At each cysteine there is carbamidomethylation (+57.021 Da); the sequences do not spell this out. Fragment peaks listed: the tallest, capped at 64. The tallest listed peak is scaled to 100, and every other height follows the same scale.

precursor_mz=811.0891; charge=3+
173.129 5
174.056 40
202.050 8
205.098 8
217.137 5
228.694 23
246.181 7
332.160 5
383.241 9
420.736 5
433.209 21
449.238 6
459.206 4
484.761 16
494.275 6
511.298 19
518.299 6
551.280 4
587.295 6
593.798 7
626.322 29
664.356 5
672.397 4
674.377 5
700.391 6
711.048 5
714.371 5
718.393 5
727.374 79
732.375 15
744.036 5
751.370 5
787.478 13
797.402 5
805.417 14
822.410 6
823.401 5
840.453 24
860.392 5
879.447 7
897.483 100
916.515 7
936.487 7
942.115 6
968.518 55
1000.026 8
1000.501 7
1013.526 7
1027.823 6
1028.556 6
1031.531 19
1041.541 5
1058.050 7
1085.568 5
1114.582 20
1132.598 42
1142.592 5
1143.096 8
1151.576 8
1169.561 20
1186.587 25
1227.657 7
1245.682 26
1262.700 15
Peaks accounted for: 246.181 = y2 +VK, 383.241 = y3 +H, 511.298 = y4 +Q, 626.322 = y5 +D, 727.374 = y6 +T, 840.453 = y7 +L, 420.736 = y7++, 897.483 = y8 +G, 449.238 = y8++, 968.518 = y9 +A, 484.761 = y9++, 1186.587 = y10 +W[+31.9898], 593.798 = y10++, 879.447 = y15++, 1000.026 = y17++ +LK, 1142.592 = y20++ +GLD, 205.098 = b2 +FG, 433.209 = b4 +LD, 674.377 = b6 +LK, 787.478 = b7 +L, 916.515 = b8 +E, 1031.531 = b9 +D, 1132.598 = b10 +T, 1245.682 = b11 +L, 732.375 = b12++ +W[+31.9898], 1143.096 = b20++, 494.275 = y4-NH3, 1169.561 = y10-NH3, 1013.526 = b9-H2O, 1114.582 = b10-H2O, 1227.657 = b11-H2O, 805.417 = parent-NH3+++, 332.160 = int(LW[+31.9898]), 459.206 = int(LEDT)
Candidate sequences:
#1 FGLDLKLEDTLW[+31.9898]AGLTDQHVK (very likely, 90%)
Modifications: dioxidation on W12
Theoretical neutral mass: 2430.2431 Da
Explained intensity: 74%
Cleavages seen: 18 of 20
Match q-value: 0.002
Source protein: 3-ketoacyl-CoA thiolase, mitochondrial (Acaa2, Q8BWT1)
Species: Mus musculus
Neutral mass: 2430.245 Da

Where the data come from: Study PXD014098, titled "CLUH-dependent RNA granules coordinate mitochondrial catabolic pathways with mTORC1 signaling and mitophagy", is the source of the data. Organism of origin: Mus musculus. Conditions of this sample: material: primary hepatocytes; genotype: liver-specific Cluh knockout. Peptides were generated by digestion with trypsin. MS instrument: Q Exactive | fragmentation: HCD.